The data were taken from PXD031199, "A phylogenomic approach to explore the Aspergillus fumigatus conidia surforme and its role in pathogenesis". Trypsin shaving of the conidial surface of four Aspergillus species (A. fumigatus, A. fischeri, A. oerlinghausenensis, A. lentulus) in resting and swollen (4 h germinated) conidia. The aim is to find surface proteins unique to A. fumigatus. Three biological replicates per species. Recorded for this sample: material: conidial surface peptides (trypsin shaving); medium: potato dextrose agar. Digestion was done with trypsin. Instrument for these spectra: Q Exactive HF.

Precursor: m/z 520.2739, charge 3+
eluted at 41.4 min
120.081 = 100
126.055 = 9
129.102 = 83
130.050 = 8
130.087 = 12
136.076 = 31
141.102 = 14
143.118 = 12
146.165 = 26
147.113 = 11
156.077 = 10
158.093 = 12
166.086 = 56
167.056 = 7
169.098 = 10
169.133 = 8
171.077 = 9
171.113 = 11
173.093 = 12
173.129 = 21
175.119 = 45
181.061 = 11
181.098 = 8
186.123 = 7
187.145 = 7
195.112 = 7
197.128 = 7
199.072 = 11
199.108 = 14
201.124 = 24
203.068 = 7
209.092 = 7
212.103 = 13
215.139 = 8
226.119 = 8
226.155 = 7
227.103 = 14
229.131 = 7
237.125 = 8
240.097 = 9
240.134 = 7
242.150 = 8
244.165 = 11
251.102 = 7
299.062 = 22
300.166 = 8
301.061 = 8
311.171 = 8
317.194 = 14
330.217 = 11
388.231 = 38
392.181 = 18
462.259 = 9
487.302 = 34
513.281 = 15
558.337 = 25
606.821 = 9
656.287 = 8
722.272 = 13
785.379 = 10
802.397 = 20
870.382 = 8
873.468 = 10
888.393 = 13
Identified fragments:
175.119 → y1 +R
317.194 → y3 +AA
388.231 → y4 +A
487.302 → y5 +V
558.337 → y6 +A
888.393 → b8
158.093 → y1-NH3
229.131 → y2-NH3
300.166 → y3-NH3
656.287 → b6-H2O
870.382 → b8-H2O
173.093 → a2
242.150 → int AVA
Proposed peptides:
1. EATEKDVDIAVAAAR (90%)
Molecular formula: C65H111N19O25; Monoisotopic mass: 1557.7999 Da; Bonds covered: 6 of 14; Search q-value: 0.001; Observed mass: 1557.800 Da; Termini: one end was not made by the enzyme